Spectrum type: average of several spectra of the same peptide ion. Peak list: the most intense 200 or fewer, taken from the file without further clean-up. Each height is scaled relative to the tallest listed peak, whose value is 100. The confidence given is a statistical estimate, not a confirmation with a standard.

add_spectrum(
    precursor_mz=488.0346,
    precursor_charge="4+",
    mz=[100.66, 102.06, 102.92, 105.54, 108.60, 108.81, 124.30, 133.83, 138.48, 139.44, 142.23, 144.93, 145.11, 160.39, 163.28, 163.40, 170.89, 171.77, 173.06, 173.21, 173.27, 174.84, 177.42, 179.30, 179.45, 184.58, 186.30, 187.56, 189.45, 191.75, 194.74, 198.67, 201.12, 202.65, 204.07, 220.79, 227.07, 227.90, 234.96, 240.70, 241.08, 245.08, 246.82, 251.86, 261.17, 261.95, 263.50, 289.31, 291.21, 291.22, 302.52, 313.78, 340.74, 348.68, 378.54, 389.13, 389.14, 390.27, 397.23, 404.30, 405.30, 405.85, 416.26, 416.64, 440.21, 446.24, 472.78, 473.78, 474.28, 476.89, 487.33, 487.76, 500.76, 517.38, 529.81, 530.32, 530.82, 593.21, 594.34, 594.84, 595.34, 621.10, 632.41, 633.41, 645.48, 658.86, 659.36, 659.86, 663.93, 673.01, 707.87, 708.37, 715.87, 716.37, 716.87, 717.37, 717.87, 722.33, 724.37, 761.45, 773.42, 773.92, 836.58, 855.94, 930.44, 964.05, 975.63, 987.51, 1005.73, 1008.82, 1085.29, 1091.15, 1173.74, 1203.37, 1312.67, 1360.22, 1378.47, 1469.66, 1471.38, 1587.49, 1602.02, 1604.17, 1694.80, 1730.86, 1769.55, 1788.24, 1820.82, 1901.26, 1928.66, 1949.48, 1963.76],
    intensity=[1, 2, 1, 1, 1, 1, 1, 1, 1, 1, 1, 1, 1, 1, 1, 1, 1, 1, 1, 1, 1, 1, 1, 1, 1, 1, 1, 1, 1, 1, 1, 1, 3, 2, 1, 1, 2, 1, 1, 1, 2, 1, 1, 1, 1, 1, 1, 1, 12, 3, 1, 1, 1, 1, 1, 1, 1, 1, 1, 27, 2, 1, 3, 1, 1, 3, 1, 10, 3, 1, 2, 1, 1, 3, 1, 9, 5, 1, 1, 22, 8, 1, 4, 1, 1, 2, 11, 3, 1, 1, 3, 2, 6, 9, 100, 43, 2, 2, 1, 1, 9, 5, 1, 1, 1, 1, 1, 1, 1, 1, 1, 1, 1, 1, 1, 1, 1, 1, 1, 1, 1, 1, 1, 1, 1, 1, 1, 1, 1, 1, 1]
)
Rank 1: (+144.10)-VSDLK(+144.10)DLEEDILK(+144.10), firm, 99%
PTMs: an iTRAQ 4-plex tag on the N-terminus, an iTRAQ 4-plex tag on K5 and an iTRAQ 4-plex tag on K13
Formula: C78[13C]9H149N18[15N]3O28
Intensity explained: 72%
Cleavages seen: 9 of 12
Order not fixed by the main ion series: V1-D3, L4-K5
Fragment assignments: 716.87 [b10²⁺], 717.37 [b10²⁺ M+1], 404.30 [y2], 594.84 [b8²⁺], 291.21 [y1], 659.36 [b9²⁺], 473.78 [b6²⁺], 530.32 [b7²⁺], 773.42 [b11²⁺], 595.34 [b8²⁺ M+1], 773.92 [b11²⁺ M+1], 530.82 [b7²⁺ M+1], 632.41 [y4], 707.87 [b10-H2O²⁺], 659.86 [b9²⁺ M+1], 517.38 [y3], 446.24 [b3], 416.26 [b5²⁺], 474.28 [b6²⁺ M+1], 227.07 [internal-ED-H2O], 405.30 [y2 M+1], 102.06 [immonium E], 202.65 [y2²⁺], 717.87 [b10²⁺ M+2], 708.37 [b10-H2O²⁺ M+1], 761.45 [y5], 633.41 [y4 M+1], 145.11 [whole tag], 245.08 [internal-ED]

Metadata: Species: Plasmodium falciparum. The experiment used HCD for fragmentation.